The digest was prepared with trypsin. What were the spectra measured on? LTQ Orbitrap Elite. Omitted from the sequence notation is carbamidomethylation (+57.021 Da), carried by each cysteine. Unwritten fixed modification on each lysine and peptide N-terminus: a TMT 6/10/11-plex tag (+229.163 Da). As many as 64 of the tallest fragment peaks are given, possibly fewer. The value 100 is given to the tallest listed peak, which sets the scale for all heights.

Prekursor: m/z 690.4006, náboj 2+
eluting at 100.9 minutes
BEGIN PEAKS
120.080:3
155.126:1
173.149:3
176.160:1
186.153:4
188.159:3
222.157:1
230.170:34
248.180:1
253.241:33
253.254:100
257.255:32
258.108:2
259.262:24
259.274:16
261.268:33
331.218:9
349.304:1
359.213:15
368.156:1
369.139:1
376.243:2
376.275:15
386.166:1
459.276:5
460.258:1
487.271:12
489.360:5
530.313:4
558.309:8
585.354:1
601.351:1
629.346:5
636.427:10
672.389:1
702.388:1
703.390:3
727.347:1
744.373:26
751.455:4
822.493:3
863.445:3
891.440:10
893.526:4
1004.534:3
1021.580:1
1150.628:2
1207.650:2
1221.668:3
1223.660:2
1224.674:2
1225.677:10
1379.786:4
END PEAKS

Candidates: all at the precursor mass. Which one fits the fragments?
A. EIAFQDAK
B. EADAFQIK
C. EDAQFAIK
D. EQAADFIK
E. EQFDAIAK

Best fit: D

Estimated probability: 99%
Peak annotations: 376.275 = y1 +K, 489.360 = y2 +I, 636.427 = y3 +F, 751.455 = y4 +D, 822.493 = y5 +A, 893.526 = y6 +A, 1021.580 = y7 +Q, 359.213 = b1 +E, 487.271 = b2 +Q, 558.309 = b3 +A, 629.346 = b4 +A, 744.373 = b5 +D, 891.440 = b6 +F, 1004.534 = b7 +I, 727.347 = b5-NH3, 331.218 = a1, 459.276 = a2, 530.313 = a3, 601.351 = a4, 863.445 = a6, 1379.786 = precursor, 258.108 = int AAD, 386.166 = int QAAD, 120.080 = immonium F, 230.170 = cleaved tag